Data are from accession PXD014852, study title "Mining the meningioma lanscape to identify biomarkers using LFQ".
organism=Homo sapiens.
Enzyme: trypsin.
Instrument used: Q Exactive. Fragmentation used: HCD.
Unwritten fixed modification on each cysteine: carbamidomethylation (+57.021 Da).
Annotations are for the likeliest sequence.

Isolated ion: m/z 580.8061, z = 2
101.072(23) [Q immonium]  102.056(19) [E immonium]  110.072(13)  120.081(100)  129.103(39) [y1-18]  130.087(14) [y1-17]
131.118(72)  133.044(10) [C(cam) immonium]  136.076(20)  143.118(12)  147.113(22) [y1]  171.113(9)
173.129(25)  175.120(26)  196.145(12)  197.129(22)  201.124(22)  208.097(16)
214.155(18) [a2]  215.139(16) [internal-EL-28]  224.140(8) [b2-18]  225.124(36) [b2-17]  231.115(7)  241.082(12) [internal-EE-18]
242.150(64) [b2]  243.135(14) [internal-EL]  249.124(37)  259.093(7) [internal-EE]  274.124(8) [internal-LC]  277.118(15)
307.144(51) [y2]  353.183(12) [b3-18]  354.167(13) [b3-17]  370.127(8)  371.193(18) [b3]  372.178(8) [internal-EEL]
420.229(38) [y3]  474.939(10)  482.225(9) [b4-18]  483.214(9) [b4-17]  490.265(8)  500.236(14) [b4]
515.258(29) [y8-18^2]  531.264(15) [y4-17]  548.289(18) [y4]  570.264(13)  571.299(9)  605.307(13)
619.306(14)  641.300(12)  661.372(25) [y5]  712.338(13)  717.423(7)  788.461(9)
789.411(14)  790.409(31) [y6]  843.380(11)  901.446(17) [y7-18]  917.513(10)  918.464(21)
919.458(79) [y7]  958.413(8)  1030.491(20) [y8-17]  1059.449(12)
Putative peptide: LQEELQLCK (almost certain)
Calculated mass: 1159.5907 Da | Share of listed intensity explained: 54% | Bond coverage: 7 of 8 | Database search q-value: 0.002 | Organism: Homo sapiens | Peptide ends: one end was not made by the enzyme | Residues whose order the peaks leave open: L1-Q2